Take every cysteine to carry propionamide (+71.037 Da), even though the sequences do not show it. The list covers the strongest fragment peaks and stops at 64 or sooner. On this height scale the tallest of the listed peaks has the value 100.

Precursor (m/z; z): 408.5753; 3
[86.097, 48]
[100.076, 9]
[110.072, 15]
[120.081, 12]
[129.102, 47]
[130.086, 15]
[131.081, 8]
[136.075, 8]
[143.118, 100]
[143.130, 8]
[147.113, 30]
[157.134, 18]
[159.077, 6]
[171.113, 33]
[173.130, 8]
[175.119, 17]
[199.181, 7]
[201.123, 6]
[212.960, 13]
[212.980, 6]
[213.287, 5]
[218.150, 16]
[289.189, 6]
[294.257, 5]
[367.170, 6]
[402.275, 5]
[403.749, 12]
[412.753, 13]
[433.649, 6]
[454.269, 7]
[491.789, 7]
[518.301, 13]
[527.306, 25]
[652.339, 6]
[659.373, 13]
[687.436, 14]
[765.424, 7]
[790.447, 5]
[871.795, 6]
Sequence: AVAGTHTLALAAK (near certain, 99%)
Mods: none; Theoretical neutral mass: 1222.7034 Da; Precursor mass error: +0.6 ppm; Cleavages seen: 8 of 12; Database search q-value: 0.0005; Organism: Bos taurus; Residues the ladder does not order: A1-V2, G4-T5, T7-A9
Identified fragments:
147.113: y_1
218.150: y_2
289.189: y_3
402.275: y_4
687.436: y_7
412.753: y_8++
491.789: y_10++
527.306: y_11++
171.113: b_2
129.102: y_1-H2O
130.086: y_1-NH3
201.123: y_2-NH3
403.749: y_8-H2O++
454.269: y_9-H2O++
518.301: y_11-H2O++
143.118: a_2
131.081: internal GT-CO
159.077: internal GT
367.170: internal AGTH
86.097: immonium L/I
110.072: immonium H

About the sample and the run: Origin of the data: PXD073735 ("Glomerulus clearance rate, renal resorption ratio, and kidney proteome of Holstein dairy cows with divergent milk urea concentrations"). The biological material was derived from Bos taurus. Sample details: strain: German Holstein; material: kidney cortex and medulla; medium: total mixed ration, 15% crude protein. Enzyme: trypsin. Analysis was carried out on Q Exactive HF.